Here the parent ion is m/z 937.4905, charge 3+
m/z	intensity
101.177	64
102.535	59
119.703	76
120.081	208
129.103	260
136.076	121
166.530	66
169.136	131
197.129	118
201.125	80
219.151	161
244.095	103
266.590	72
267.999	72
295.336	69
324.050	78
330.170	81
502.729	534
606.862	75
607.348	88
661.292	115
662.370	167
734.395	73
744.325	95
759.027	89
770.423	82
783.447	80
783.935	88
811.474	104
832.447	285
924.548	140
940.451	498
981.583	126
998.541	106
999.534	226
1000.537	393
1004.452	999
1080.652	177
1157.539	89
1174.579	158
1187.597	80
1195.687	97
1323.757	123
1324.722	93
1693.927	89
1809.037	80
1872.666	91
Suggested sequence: IARLLDELGVDQIEAGIPVM[Oxidation]GGDEQR
Est. probability: 90%
Next best: none found
Calculated mass: 2809.4280 Da
Cleavages seen: 11 of 25
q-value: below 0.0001
Taxon: Acididesulfobacillus acetoxydans
Neutral mass: 2809.450 Da
Peak labels:
y9	1004.452
y9 2+	502.729
y9-CH4SO	940.451
b10	1080.652
b12 2+	662.370
b4-NH3 2+	219.151
y11	1174.579
b8	924.548
b9	981.583
b12	1323.757
y6	661.292
b7	811.474
b11	1195.687
y11-NH3	1157.539
b16	1693.927
b14 2+	783.447

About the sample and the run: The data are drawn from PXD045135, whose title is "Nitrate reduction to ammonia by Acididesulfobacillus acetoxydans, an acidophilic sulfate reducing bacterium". The biological material was derived from Acididesulfobacillus acetoxydans. Sample conditions: strain: DSM 29876; material: cells; medium: anoxic basal medium with glycerol and yeast extract; time: mid-exponential phase; treatment: sulfate as electron acceptor (20 mM sulfate). Peptides were produced with trypsin as the protease. Fragment spectra were generated by HCD and measured on Orbitrap Exploris 480.